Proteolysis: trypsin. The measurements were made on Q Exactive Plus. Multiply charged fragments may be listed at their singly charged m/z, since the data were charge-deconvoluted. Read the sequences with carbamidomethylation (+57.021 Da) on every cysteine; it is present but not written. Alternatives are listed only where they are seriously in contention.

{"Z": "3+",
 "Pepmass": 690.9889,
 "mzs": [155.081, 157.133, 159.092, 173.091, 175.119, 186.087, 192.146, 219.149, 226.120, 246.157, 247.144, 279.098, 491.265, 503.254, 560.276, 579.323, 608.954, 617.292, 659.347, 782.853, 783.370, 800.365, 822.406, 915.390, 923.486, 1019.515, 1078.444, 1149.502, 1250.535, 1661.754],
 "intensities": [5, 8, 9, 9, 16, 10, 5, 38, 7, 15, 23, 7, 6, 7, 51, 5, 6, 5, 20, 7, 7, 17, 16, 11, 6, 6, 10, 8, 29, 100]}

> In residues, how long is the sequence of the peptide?
Residue count: 19.

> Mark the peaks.
- 175.119: y(1) +R
- 800.365: y(7)
- 915.390: y(8) +D
- 1078.444: y(9) +Y
- 1149.502: y(10) +A
- 1250.535: y(11) +T
- 782.853: y(15)^2
- 1661.754: y(16) +P
- 247.144: b(2) +FV
- 219.149: a(2)
- 155.081: int. PG
- 173.091: int. TA
- 226.120: int. PGA
- 279.098: int. YD

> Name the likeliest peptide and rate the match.
  FVYPGASVTAYDGHDSQTR (firm, 99%)